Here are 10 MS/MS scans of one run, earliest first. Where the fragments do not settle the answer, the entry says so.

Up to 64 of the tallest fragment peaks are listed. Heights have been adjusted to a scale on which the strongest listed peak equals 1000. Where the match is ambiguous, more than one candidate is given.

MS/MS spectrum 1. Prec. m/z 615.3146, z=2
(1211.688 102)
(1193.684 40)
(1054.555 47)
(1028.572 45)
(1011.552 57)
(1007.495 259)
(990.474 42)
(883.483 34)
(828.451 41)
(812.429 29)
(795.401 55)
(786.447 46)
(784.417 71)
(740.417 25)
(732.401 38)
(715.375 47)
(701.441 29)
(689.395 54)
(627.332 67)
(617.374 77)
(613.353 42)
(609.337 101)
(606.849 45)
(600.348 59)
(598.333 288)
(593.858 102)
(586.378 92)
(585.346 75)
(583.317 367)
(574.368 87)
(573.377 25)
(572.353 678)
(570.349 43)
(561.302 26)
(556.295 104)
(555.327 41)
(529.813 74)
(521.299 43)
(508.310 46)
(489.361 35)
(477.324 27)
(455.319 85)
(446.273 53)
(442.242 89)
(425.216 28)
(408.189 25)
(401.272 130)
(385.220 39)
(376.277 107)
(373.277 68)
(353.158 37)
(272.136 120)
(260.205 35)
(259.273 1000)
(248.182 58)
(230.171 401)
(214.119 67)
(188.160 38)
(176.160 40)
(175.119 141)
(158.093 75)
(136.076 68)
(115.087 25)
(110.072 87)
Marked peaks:
- Imm-Y, 136.076
- y1-NH3, 158.093
- y1, 175.119
- cleaved tag, 230.171
- y3-NH3, 408.189
- y3, 425.216
- b4-CH4SO, 556.295
- y5, 609.337
- b5-CH4SO, 627.332
- b6-CH4SO, 740.417
- y7, 795.401
ID: [TMT6plex]-GM[Oxidation]ADAISYR selected as M+1 60%

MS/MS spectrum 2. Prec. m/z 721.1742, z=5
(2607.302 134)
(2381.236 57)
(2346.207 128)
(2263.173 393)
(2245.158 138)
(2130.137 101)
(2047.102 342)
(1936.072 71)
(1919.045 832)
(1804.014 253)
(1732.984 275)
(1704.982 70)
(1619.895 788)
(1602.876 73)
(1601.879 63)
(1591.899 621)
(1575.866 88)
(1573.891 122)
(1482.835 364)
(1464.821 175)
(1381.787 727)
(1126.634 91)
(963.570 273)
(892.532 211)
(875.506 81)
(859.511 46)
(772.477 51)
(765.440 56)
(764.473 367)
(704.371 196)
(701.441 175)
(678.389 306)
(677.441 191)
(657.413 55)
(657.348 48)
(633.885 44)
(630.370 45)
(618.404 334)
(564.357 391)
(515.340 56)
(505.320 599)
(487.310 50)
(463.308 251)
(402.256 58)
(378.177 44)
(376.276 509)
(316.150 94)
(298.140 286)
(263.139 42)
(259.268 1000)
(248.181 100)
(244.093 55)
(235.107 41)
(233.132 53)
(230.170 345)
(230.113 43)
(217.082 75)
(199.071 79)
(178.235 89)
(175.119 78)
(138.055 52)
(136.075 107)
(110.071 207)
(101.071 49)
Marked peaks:
- Imm-Q, 101.071
- Imm-H, 110.071
- int. DT-H2O, 199.071
- int. DT, 217.082
- int. QT, 230.113
- cleaved tag, 230.170
- int. DQ, 244.093
- y1, 376.276
- b2, 402.256
- y2-H2O, 487.310
- y2, 505.320
- b3, 515.340
- y3, 618.404
- b7++, 633.885
- y4-CH4SO, 701.441
- y4, 765.440
- y5-CH4SO, 772.477
- y6-CH4SO, 859.511
- b8, 1381.787
- b9-H2O, 1464.821
- b9, 1482.835
- a10, 1591.899
- b10-H2O, 1601.879
- b10-NH3, 1602.876
- b10, 1619.895
- a11, 1704.982
- b11, 1732.984
- b12, 1804.014
- b13, 1919.045
- b14, 2047.102
- b15-H2O, 2130.137
- b16-H2O, 2245.158
- b16, 2263.173
- b17-H2O, 2346.207
- b19, 2607.302
ID: [TMT6plex]-TAIHK[TMT6plex]QEDTHLADQTDTQDASAM[Oxidation]IEK[TMT6plex] selected as M+1 95%

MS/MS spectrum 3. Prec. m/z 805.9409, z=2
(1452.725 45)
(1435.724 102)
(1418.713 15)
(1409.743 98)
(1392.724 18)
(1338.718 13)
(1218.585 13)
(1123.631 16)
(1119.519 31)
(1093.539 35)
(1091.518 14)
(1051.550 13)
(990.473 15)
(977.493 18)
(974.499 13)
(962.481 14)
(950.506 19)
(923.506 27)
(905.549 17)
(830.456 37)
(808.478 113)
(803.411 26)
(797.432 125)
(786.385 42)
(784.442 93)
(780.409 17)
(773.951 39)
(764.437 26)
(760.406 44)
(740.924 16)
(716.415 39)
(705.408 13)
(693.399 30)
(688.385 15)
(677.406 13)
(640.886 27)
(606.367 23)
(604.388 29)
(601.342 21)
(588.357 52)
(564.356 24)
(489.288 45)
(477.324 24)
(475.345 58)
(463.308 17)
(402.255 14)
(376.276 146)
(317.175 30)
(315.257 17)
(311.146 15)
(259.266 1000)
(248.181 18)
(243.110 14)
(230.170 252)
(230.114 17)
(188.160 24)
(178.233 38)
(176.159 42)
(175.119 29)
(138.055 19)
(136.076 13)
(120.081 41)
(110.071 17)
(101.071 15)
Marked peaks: no assignments
ID: no confident match

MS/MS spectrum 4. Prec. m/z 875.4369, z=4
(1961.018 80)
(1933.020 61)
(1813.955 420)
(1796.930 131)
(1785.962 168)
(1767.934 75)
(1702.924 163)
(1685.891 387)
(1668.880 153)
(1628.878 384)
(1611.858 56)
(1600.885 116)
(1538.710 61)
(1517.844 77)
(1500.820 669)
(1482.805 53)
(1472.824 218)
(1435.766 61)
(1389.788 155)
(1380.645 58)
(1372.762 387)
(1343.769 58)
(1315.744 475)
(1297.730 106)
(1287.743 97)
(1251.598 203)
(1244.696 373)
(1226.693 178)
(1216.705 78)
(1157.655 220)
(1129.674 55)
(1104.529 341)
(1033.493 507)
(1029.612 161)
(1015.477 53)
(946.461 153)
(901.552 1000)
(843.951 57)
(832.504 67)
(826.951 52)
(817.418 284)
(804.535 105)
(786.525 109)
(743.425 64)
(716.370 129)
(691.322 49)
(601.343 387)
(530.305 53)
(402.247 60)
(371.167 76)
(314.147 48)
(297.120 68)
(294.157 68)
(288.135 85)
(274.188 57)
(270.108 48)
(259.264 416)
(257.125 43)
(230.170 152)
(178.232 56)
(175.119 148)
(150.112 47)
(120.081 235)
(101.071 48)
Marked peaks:
- Imm-Q, 101.071
- Imm-F, 120.081
- y1, 175.119
- cleaved tag, 230.170
- int. QQ, 257.125
- y2, 274.188
- int. GQQ, 314.147
- int. GQQG, 371.167
- y3, 402.247
- y4, 530.305
- y5, 601.343
- y6, 716.370
- y7, 817.418
- y8, 946.461
- y9-H2O, 1015.477
- y9, 1033.493
- y10, 1104.529
- a7, 1216.705
- b7-H2O, 1226.693
- b7, 1244.696
- y11, 1251.598
- a8, 1287.743
- b8-H2O, 1297.730
- b8, 1315.744
- b9, 1372.762
- y12, 1380.645
- a10, 1472.824
- b10-H2O, 1482.805
- b10, 1500.820
- y14, 1538.710
- a11, 1600.885
- b11-NH3, 1611.858
- b11, 1628.878
- b12-NH3, 1668.880
- b12, 1685.891
- a13, 1785.962
- b13-NH3, 1796.930
- b13, 1813.955
- a14, 1933.020
- b14, 1961.018
ID: [TMT6plex]-K[TMT6plex]QN[Deamidated]QQSAAGQQGQFGTEFASETDAQQVR 65%; else [TMT6plex]-K[TMT6plex]QNQQ[Deamidated]SAAGQQGQFGTEFASETDAQQVR 15%; else [TMT6plex]-K[TMT6plex]Q[Deamidated]NQQSAAGQQGQFGTEFASETDAQQVR 10%; else [TMT6plex]-K[TMT6plex]QNQ[Deamidated]QSAAGQQGQFGTEFASETDAQQVR 10%
Same sequence; the site is what is uncertain.

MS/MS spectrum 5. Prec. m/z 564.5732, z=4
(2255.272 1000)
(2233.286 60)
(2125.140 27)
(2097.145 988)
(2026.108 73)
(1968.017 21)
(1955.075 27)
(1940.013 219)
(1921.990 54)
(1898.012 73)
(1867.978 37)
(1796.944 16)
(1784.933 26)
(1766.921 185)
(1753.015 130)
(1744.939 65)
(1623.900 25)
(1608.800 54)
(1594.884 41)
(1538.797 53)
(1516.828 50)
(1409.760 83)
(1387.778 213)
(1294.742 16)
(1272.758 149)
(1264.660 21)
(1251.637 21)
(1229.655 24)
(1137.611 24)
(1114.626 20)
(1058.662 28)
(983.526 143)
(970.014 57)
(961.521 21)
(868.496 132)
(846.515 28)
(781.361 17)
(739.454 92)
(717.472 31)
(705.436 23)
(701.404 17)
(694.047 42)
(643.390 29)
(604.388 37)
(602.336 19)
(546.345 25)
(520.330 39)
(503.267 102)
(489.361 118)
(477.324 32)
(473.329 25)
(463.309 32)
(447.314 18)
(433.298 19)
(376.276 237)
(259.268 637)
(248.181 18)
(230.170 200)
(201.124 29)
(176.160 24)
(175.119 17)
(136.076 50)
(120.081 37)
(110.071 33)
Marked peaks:
- cleaved tag, 230.170
- y1, 376.276
- y2, 489.361
- b3, 503.267
- b4, 602.336
- y3, 604.388
- b5, 701.404
- y4, 717.472
- y5, 868.496
- y6, 983.526
- b6, 1058.662
- b8, 1272.758
- b9, 1387.778
- b10, 1538.797
- y11, 1753.015
- b12, 1766.921
- y13, 1955.075
- precursor, 2255.272
ID: [TMT6plex]-ASDVVK[TMT6plex]VDDELDLK[TMT6plex], carrying a sodium ion in place of a proton (+21.982 Da) at an undetermined site 90%

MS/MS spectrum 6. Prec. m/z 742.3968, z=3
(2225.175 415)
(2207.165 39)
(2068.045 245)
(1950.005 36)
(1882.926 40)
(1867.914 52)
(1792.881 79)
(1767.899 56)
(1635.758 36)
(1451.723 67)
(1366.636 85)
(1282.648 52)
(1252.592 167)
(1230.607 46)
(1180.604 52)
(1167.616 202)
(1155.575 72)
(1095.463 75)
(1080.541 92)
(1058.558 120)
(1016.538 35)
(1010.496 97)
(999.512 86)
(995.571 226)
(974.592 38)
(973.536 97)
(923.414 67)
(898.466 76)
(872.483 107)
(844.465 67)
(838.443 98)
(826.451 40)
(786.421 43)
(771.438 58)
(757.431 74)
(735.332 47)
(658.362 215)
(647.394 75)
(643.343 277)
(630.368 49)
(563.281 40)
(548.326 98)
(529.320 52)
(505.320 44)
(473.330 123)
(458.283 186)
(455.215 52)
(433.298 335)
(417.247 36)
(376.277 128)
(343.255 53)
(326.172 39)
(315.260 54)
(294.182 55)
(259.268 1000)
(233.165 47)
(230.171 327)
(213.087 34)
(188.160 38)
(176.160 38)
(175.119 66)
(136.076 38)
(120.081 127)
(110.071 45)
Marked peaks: no assignments
ID: not identified

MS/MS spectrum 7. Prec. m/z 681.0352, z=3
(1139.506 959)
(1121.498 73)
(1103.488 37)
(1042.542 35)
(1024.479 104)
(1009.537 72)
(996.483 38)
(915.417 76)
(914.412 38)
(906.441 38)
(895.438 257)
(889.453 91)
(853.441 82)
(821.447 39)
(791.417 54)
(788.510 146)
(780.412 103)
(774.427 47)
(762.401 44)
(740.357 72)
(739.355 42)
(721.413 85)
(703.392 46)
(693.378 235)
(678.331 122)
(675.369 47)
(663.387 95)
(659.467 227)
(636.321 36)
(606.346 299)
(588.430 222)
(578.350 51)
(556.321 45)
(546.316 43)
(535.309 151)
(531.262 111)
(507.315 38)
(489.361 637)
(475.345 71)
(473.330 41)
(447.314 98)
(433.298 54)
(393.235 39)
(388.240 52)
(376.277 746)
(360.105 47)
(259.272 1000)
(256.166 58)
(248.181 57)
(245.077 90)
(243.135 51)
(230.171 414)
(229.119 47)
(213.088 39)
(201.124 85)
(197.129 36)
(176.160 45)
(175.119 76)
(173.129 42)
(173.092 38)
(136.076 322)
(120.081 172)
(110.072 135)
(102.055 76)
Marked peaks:
- Imm-E, 102.055
- Imm-F, 120.081
- int. DI-CO, 201.124
- int. DI, 229.119
- cleaved tag, 230.171
- int. IE, 243.135
- int. DE, 245.077
- int. DED, 360.105
- y1, 376.277
- b2, 388.240
- y2, 489.361
- a3, 507.315
- b3, 535.309
- a4, 578.350
- y3, 588.430
- b4, 606.346
- y4, 659.467
- b5-H2O, 675.369
- b5, 693.378
- b6-H2O, 762.401
- b6, 780.412
- y5, 788.510
- b7, 895.438
- a8, 996.483
- b8, 1024.479
- b9-H2O, 1121.498
- b9, 1139.506
ID: [TMT6plex]-GTFASSDEDIEAVLK[TMT6plex] selected as M+1 99%

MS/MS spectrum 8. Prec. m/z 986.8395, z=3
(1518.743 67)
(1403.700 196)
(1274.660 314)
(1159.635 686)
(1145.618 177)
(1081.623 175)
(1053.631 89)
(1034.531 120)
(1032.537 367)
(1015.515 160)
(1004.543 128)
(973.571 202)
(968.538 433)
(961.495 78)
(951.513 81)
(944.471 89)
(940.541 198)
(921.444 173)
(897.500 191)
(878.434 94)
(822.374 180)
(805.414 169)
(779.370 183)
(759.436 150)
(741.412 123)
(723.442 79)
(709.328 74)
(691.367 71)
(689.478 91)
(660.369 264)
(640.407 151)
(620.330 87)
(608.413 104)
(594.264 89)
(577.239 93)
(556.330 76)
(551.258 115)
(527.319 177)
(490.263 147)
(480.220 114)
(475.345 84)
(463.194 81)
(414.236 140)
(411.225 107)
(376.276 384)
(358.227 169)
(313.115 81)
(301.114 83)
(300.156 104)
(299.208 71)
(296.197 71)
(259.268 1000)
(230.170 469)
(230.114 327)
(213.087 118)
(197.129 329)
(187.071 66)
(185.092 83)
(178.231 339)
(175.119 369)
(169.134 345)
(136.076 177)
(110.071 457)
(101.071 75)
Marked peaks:
- y1, 175.119
- cleaved tag, 230.170
- int. PVV, 296.197
- int. DAN, 301.114
- int. PVVD, 411.225
- y4, 490.263
- b3-CH4SO, 556.330
- b3, 620.330
- y6, 660.369
- b4, 691.367
- b5-CH4SO, 741.412
- y7, 759.436
- b5, 805.414
- b7-CH4SO, 897.500
- b7-NH3, 944.471
- b7, 961.495
- b8-CH4SO, 968.538
- y9, 973.571
- a8, 1004.543
- b8-NH3, 1015.515
- b8, 1032.537
- b9-CH4SO, 1081.623
- b9, 1145.618
- y11, 1159.635
- y12, 1274.660
- y13, 1403.700
- y14, 1518.743
ID: M[Oxidation]K[TMT6plex]DANVGAIPVVDEDGETLVGIVTDR 90%

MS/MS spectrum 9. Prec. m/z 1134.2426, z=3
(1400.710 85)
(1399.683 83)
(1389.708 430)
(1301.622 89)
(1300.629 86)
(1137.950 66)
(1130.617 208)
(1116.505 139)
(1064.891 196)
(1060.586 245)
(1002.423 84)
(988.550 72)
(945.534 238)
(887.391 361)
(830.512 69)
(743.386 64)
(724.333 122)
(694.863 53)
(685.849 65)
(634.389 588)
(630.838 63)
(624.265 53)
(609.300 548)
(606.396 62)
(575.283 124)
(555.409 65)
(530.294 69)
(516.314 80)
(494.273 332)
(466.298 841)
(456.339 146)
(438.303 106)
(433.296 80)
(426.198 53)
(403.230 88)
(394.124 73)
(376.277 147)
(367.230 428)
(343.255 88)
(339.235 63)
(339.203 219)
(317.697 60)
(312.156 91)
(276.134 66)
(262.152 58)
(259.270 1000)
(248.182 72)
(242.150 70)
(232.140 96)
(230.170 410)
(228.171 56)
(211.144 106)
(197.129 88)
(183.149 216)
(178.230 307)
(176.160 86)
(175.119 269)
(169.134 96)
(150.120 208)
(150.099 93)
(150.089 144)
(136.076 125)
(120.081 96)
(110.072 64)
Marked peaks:
- Imm-H, 110.072
- Imm-F, 120.081
- Imm-Y, 136.076
- int. VP-CO, 169.134
- y1, 175.119
- int. PL-CO, 183.149
- int. VP, 197.129
- int. PL, 211.144
- cleaved tag, 230.170
- y2, 232.140
- int. LQ, 242.150
- int. QF, 276.134
- int. PVD, 312.156
- b4++, 317.697
- int. PLQ, 339.203
- a1, 339.235
- b1, 367.230
- int. DYN[Deamidated], 394.124
- int. PVDN, 426.198
- a2, 438.303
- b2, 466.298
- y4, 494.273
- b8++, 530.294
- a4, 606.396
- y5, 609.300
- b4, 634.389
- b11-H2O++, 685.849
- y6, 724.333
- b12++, 743.386
- b6, 830.512
- y7, 887.391
- b7, 945.534
- y8, 1002.423
- b9, 1130.617
ID: [TMT6plex]-HVPAPVDNAEEPLQFQVALLDYN[Deamidated]DYVGR selected as M+1 85%

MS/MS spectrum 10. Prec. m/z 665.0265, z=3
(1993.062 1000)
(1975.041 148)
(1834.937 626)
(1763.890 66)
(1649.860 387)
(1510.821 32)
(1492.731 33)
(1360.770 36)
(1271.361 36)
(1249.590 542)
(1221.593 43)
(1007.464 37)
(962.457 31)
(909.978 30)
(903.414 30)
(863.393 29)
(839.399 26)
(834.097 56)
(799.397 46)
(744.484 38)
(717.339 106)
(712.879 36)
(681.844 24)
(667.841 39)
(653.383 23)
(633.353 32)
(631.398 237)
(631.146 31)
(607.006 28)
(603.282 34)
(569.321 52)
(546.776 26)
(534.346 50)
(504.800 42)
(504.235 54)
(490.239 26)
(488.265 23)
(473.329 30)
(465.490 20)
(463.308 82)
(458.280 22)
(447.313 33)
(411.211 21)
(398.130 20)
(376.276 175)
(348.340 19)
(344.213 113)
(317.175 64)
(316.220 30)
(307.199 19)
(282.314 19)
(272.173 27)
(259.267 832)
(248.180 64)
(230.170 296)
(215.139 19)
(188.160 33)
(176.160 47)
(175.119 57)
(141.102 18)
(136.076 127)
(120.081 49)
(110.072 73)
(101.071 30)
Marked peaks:
- Imm-Q, 101.071
- cleaved tag, 230.170
- y4-H2O++, 307.199
- a1, 316.220
- b1, 344.213
- y1, 376.276
- y2, 463.308
- y3, 534.346
- b3, 569.321
- y4, 631.398
- y11++, 712.879
- y5, 744.484
- b7, 1007.464
- a9, 1221.593
- b9, 1249.590
- y13, 1649.860
- precursor, 1993.062
ID: [TMT6plex]-NPQTGEEIEIPASK[TMT6plex] with a sodium ion in place of a proton (+21.982 Da); the site is not settled 90%

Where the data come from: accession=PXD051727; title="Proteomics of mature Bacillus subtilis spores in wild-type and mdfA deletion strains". Source species: Bacillus subtilis PY79. Recorded for this sample: strain: PY79; material: mature spores; extract: high pH reversed-phase peptide fraction; fraction: 2. Digestion was done with trypsin. These spectra were measured on Orbitrap Fusion.